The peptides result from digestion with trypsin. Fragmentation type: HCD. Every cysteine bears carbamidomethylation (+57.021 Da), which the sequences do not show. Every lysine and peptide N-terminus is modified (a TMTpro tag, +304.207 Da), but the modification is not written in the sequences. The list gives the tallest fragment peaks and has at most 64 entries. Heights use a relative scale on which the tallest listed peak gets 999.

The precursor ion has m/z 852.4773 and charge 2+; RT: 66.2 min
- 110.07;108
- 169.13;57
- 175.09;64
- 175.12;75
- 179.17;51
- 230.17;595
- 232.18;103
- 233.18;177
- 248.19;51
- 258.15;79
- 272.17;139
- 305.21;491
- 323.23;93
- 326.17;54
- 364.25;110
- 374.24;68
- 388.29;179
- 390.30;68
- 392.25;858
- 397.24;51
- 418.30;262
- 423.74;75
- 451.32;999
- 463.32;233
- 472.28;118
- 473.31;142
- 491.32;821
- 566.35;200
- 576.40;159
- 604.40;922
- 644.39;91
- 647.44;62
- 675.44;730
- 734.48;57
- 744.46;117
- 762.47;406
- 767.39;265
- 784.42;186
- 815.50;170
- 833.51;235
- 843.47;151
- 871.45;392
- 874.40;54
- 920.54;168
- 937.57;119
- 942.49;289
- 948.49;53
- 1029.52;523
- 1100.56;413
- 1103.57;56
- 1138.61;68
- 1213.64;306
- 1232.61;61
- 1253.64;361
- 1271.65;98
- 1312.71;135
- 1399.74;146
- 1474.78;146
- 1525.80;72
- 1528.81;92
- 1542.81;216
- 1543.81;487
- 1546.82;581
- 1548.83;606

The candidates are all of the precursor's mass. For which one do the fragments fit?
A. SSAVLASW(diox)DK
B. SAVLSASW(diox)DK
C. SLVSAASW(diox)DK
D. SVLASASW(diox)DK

D
In terms of matched b and y ions, the counts are 12 for A, 14 for B, 14 for C and 18 for D.

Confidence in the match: probable, 90%
Assigned peaks: {"305.21": "cleaved tag", "364.25": "a(1)", "392.25": "b(1)", "451.32": "y(1)", "463.32": "a(2)", "473.31": "b(2)-18", "491.32": "b(2)", "566.35": "y(2)", "576.40": "a(3)", "604.40": "b(3)", "647.44": "a(4)", "675.44": "b(4)", "734.48": "a(5)", "744.46": "b(5)-18", "762.47": "b(5)", "767.39": "y(3)-17", "784.42": "y(3)", "815.50": "b(6)-18", "833.51": "b(6)", "843.47": "precursor-18^2", "871.45": "y(4)", "920.54": "b(7)", "942.49": "y(5)", "1029.52": "y(6)", "1100.56": "y(7)", "1138.61": "b(8)", "1213.64": "y(8)", "1253.64": "b(9)", "1312.71": "y(9)"}